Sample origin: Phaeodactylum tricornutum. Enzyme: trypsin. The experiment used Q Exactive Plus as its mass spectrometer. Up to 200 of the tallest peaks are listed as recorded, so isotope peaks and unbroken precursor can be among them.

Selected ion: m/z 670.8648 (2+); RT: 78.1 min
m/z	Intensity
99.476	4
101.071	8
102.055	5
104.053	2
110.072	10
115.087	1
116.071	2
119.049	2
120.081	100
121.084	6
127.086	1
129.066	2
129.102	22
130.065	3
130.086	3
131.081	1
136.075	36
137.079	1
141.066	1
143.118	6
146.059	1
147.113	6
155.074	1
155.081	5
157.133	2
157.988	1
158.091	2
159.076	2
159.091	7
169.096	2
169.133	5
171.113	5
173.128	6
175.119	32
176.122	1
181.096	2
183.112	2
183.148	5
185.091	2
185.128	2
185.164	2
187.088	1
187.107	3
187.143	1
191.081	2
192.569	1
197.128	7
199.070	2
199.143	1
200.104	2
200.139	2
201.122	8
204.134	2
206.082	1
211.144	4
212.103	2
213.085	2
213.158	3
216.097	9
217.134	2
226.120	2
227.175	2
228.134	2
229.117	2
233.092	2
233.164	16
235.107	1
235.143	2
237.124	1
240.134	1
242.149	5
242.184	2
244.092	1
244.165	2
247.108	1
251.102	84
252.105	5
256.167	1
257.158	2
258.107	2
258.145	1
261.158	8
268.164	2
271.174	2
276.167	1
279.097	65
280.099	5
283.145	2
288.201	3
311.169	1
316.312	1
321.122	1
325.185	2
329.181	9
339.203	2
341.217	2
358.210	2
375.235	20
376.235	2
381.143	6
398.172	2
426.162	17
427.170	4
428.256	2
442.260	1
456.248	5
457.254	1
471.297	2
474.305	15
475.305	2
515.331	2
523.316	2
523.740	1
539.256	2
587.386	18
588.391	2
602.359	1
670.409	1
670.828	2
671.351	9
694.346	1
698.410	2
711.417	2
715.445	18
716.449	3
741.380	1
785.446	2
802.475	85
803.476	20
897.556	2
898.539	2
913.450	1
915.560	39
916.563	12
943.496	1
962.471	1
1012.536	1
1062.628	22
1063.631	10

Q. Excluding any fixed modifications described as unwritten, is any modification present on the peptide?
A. Nope.

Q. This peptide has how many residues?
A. The peptide has 11 residues.

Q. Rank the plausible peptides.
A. DYFLSQLVSLR
Conf.: 0.99
Next best: -

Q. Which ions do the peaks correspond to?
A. 175.119 = y_1 | 288.201 = y_2 | 375.235 = y_3 | 474.305 = y_4 | 587.386 = y_5 | 715.445 = y_6 | 802.475 = y_7 | 915.560 = y_8 | 1062.628 = y_9 | 279.097 = b_2 | 426.162 = b_3 | 158.091 = y_1-NH3 | 271.174 = y_2-NH3 | 358.210 = y_3-NH3 | 785.446 = y_7-NH3 | 897.556 = y_8-H2O | 898.539 = y_8-NH3 | 251.102 = a_2 | 398.172 = a_3 | 169.096 = internal-VS-H2O | 173.128 = internal-LS-CO | 183.112 = internal-LS-H2O | 185.164 = internal-LV-CO | 187.107 = internal-VS | 201.122 = internal-LS | 213.158 = internal-LV | 216.097 = internal-SQ | 233.164 = internal-FL-CO | 242.149 = internal-QL | 261.158 = internal-FL | 311.169 = internal-LSQ-H2O | 329.181 = internal-LSQ | 341.217 = internal-QLV | 101.071 = immonium Q | 120.081 = immonium F | 136.075 = immonium Y | 121.084 = immonium F isotope | 137.079 = immonium Y isotope | 176.122 = y_1 isotope | 252.105 = a_2 isotope | 280.099 = b_2 isotope | 376.235 = y_3 isotope | 475.305 = y_4 isotope | 588.391 = y_5 isotope | 716.449 = y_6 isotope | 803.476 = y_7 isotope | 916.563 = y_8 isotope | 1063.631 = y_9 isotope

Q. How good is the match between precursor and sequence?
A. The m/z calculates to 670.8641, so the error is +1.1 ppm.

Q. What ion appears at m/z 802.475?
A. The ion at m/z 802.475 is y_7, corresponding to the last 7 residues (SQLVSLR), charge 1+.